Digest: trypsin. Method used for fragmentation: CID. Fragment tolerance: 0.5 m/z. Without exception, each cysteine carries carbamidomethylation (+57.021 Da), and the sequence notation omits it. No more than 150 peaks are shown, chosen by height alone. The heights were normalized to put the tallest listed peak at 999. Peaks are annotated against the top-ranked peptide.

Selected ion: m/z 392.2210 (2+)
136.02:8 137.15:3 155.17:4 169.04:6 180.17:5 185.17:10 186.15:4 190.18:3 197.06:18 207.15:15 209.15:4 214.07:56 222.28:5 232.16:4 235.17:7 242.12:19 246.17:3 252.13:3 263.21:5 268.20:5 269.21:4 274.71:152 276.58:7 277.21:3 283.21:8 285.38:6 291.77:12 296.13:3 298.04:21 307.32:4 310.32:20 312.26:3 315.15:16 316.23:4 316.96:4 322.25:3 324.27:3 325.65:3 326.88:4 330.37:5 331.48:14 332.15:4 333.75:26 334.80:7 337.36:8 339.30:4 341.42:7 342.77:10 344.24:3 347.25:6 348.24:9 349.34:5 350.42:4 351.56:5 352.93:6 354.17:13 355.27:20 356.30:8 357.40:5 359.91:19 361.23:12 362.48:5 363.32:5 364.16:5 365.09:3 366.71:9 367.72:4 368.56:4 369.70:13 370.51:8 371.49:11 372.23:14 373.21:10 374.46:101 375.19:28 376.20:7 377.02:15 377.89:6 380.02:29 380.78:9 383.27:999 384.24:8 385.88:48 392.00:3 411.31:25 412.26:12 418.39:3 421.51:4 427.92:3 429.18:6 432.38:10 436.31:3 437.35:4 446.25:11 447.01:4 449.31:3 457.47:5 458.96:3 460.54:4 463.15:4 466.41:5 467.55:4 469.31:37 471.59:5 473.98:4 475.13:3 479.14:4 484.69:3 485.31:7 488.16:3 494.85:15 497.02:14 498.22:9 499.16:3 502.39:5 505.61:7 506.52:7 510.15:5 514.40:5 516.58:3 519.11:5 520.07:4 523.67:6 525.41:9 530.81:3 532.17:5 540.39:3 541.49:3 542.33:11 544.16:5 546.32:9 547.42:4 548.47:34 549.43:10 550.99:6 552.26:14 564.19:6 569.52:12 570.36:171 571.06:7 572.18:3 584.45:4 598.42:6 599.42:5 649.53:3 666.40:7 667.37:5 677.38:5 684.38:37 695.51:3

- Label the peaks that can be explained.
  * 469.31 = y4
* 570.36 = y5 +T
* 684.38 = y6 +N
* 214.07 = b2 +VN
* 333.75 = y6-18^2+
* 298.04 = b3-17
* 411.31 = b4-18
* 383.27 = precursor-18^2+

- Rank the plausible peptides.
  1) VNTNLGR[+10.0083]: 99%

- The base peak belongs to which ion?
  m/z 383.27 = precursor-18^2+; the whole peptide after loss of water.

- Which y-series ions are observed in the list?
  y4, y5 and y6.